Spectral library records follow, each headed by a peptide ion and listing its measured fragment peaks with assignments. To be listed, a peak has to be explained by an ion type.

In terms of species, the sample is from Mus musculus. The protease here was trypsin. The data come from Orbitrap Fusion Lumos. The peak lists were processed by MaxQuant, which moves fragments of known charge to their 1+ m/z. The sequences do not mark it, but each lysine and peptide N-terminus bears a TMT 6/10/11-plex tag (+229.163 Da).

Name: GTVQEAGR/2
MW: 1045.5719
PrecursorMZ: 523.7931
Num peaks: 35
84.044 7 Imm-E-H2O
101.071 3 Imm-Q
102.055 6 Imm-E
112.087 5 Imm-R-NH3
157.108 2 y1-H2O
158.093 16 y1-NH3
175.119 19 y1
215.114 8 y2-NH3
230.170 15 cleaved tag
232.140 2 y2
240.098 1 int EAG-H2O
258.109 4 int EAG
259.197 2 a1
286.152 4 y3-NH3
287.192 6 b1
303.178 20 y3
329.147 2 int QEA
360.245 5 a2
370.229 1 b2-H2O
388.240 18 b2
432.222 3 y4
459.314 7 a3
487.308 28 b3
514.789 4 parent-H2O(2+)
543.253 2 y5-NH3
560.279 3 y5
587.372 6 a4
615.368 29 b4
659.349 8 y6
716.415 12 a5
727.383 2 b5-NH3
744.410 29 b5
760.395 3 y7
815.447 7 b6
1046.581 100 parent
ID confidence: 99%